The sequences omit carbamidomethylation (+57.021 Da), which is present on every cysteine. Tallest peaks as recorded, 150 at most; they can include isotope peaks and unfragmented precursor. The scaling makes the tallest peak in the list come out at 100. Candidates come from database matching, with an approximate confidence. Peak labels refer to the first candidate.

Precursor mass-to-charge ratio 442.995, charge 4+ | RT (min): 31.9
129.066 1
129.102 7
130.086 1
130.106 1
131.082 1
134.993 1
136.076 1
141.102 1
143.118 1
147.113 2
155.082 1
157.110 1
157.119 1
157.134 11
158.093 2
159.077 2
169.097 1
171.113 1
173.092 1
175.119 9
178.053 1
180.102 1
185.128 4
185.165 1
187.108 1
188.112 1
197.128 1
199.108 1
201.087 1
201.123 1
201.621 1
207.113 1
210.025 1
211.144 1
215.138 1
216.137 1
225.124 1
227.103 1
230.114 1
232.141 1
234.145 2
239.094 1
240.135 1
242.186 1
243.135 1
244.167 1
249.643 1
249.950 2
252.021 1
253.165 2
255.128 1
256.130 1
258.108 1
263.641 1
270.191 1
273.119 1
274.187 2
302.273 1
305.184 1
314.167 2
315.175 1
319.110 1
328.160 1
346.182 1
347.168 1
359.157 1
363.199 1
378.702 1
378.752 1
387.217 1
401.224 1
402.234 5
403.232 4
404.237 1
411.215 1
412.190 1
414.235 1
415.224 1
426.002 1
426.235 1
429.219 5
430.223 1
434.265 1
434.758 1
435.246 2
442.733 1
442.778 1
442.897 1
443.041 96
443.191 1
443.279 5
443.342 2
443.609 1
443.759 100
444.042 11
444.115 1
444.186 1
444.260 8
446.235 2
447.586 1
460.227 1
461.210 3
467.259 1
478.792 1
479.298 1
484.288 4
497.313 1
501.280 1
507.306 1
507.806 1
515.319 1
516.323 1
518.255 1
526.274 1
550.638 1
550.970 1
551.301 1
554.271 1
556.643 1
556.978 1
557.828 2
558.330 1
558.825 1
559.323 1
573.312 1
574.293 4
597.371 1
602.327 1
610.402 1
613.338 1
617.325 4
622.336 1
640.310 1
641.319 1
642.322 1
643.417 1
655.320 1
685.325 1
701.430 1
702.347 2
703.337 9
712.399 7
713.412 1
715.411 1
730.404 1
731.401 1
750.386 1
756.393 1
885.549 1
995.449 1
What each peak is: 129.102 y1-H2O | 130.086 y1-NH3 | 130.106 y1-H2O isotope | 131.082 a2 | 147.113 y1 | 158.093 b3++ | 159.077 b2 | 201.621 y4++ | 216.137 y2-H2O | 230.114 int(TGA) | 234.145 y2 | 255.128 b5-NH3++ | 256.130 int(PAS) | 258.108 int(GAE) | 263.641 b5++ | 305.184 y3 | 315.175 b3 | 328.160 b6++ | 359.157 int(Q[Deamidated]TGA) | 378.752 y7++ | 401.224 a4 | 402.234 y4 | 411.215 b4-H2O | 412.190 b4-NH3 | 429.219 b4 | 430.223 b4 isotope | 434.265 y8-H2O++ | 434.758 y8-NH3++ | 447.586 y13+++ | 478.792 y9++ | 497.313 y5-H2O | 507.306 y10++ | 507.806 y10++ isotope | 515.319 y5 | 516.323 y5 isotope | 526.274 b5 | 556.643 y16+++ | 556.978 y16+++ isotope | 557.828 y11++ | 558.330 y11++ isotope | 613.338 y12-H2O++ | 643.417 y6 | 655.320 b6 | 885.549 y8 | 995.449 b10-H2O
Call: TGRNPQ[Deamidated]TGAEIKIPASK [98%]
Formula: C75H129N23O26 | Monoisotopic mass: 1767.9479 Da | Cleavages seen: 16 of 16 | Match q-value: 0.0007 | Precursor neutral mass: 1767.951 Da | Order taken from the database: none

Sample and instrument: The protease here was trypsin. Fragmentation: HCD; instrument: Q Exactive HF-X.